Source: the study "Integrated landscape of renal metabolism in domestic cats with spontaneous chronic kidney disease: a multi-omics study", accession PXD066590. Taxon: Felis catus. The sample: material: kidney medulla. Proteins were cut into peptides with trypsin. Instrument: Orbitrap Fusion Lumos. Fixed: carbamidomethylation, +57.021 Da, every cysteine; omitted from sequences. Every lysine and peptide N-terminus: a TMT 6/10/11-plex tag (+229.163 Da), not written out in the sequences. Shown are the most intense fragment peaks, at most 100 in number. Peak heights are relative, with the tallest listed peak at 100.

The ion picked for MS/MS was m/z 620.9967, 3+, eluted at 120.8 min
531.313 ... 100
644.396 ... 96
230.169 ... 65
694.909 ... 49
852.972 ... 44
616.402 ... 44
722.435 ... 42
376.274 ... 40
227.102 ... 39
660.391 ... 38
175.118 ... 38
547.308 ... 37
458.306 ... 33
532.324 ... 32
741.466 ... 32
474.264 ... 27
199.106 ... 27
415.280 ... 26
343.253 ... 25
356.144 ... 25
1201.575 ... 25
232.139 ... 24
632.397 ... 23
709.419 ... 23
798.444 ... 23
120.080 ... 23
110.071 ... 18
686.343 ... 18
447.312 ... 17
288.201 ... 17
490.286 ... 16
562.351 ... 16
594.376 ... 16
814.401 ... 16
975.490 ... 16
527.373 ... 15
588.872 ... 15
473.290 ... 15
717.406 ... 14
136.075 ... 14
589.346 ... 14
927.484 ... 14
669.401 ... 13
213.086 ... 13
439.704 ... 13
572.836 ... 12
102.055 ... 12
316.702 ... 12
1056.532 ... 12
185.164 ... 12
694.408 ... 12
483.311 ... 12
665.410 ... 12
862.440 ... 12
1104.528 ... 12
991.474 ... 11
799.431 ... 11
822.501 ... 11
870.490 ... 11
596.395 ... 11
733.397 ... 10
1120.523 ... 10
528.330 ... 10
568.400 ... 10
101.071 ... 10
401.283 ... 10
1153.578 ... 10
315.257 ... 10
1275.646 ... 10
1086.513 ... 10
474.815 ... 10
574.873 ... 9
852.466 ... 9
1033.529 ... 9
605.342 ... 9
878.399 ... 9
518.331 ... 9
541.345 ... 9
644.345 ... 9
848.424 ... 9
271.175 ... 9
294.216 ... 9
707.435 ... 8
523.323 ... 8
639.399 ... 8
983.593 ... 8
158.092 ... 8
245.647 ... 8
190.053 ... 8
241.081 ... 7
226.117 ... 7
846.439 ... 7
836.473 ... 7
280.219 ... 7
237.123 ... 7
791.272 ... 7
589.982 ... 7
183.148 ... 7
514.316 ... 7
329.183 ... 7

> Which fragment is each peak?
175.12 → y1
288.20 → y2
401.28 → y3
458.31 → y4
589.35 → y5
717.41 → y6
846.44 → y7
975.49 → y8
1104.53 → y9
1201.58 → y10
686.34 → y12++
343.25 → b1
490.29 → b2
547.31 → b3
660.39 → b4
158.09 → y1-NH3
271.18 → y2-NH3
1086.51 → y9-H2O
483.31 → b3-CH4SO
596.40 → b4-CH4SO
315.26 → a1
632.40 → a4
101.07 → Imm-Q
102.06 → Imm-E
230.17 → intact tag

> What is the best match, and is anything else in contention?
{"IM[+15.9949]GIPEEEQMGLLR": 0.99}

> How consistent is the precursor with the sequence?
The theoretical value, m/z 620.9969, yields a relative error of -0.3 ppm.